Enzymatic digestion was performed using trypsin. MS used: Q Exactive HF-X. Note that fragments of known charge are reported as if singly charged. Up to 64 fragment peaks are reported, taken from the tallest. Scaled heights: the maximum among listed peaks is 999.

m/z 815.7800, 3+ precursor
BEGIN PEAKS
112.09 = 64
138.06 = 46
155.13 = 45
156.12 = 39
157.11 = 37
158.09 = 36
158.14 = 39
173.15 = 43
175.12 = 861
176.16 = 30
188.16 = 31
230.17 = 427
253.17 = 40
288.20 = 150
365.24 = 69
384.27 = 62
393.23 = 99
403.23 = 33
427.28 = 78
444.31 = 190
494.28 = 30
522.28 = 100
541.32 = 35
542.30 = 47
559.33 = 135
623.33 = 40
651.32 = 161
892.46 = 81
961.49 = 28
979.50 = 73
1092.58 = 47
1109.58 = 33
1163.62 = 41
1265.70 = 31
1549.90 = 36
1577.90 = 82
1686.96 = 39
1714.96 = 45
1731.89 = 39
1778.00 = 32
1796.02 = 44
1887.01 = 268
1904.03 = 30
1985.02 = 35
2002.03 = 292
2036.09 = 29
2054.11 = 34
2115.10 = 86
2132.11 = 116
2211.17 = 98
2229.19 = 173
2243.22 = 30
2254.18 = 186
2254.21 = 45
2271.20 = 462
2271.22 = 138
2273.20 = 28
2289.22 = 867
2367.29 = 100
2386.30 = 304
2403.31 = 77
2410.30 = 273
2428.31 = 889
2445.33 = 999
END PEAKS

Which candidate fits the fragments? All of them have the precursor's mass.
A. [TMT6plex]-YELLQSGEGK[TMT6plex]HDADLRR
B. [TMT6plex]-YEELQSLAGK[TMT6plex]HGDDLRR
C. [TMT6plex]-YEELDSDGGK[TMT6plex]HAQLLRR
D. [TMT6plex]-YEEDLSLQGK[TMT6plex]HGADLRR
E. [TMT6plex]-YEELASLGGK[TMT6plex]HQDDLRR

Choose B, [TMT6plex]-YEELQSLAGK[TMT6plex]HGDDLRR. b and y ions that find a matching peak: 9 for A, 16 for B, 8 for C, 10 for D and 11 for E.

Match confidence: 0.99
Peaks accounted for:
112.09	immonium R-NH3
157.11	y1-H2O
158.09	y1-NH3
175.12	y1
230.17	intact tag
365.24	a1
393.23	b1
427.28	y3-NH3
444.31	y3
494.28	a2
522.28	b2
541.32	y4-H2O
542.30	y4-NH3
559.33	y4
623.33	a3
651.32	b3
892.46	b5
961.49	b6-H2O
979.50	b6
1092.58	b7
1163.62	b8
1265.70	y9-NH3
1549.90	a10
1577.90	b10
1686.96	a11
1714.96	b11
1778.00	y14-NH3
1887.01	b13
1985.02	b14-NH3
2002.03	b14
2036.09	y16-NH3
2115.10	b15
2243.22	a16
2254.18	b16-NH3
2271.22	b16
2445.33	precursor